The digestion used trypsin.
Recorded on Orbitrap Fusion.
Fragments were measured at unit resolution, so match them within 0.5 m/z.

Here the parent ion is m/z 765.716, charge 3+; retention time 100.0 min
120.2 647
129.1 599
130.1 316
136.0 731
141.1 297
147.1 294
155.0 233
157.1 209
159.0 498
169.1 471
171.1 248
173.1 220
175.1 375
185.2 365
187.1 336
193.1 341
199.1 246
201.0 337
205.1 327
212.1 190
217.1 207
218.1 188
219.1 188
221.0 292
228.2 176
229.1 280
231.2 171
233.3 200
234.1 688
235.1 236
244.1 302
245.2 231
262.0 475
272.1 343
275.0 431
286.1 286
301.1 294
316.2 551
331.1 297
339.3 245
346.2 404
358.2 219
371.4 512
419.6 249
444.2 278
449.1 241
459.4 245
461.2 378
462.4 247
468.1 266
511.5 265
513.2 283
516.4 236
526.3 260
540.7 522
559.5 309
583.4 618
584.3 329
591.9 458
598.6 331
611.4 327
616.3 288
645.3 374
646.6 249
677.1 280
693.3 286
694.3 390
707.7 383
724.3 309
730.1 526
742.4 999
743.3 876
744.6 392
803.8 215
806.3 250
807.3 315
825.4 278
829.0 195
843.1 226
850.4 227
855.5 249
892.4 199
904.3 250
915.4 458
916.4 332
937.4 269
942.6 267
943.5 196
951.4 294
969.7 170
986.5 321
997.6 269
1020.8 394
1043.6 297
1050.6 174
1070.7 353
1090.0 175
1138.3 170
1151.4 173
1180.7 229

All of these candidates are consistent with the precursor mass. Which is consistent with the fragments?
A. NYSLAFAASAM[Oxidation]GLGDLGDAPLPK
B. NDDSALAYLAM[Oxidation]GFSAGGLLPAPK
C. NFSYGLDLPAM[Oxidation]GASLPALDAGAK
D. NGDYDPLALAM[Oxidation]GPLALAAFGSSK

Option: C; peptide: NFSYGLDLPAM[Oxidation]GASLPALDAGAK. In terms of matched b and y ions, the counts are 2 for A, 4 for B, 16 for C and 3 for D.

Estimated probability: 99%
Annotation:
m/z 120.2: imm F
m/z 129.1: y1-18
m/z 136.0: imm Y
m/z 147.1: y1
m/z 218.1: y2
m/z 231.2: y5^2
m/z 234.1: a2
m/z 244.1: b2-18
m/z 262.0: b2
m/z 275.0: y3
m/z 331.1: b3-18
m/z 346.2: y4
m/z 461.2: y5
m/z 645.3: y7
m/z 693.3: y15^2
m/z 742.4: y8
m/z 807.3: y17^2
m/z 855.5: y9
m/z 892.4: y19^2 or b8-18
m/z 942.6: y10
m/z 943.5: y10 isotope
m/z 1070.7: y12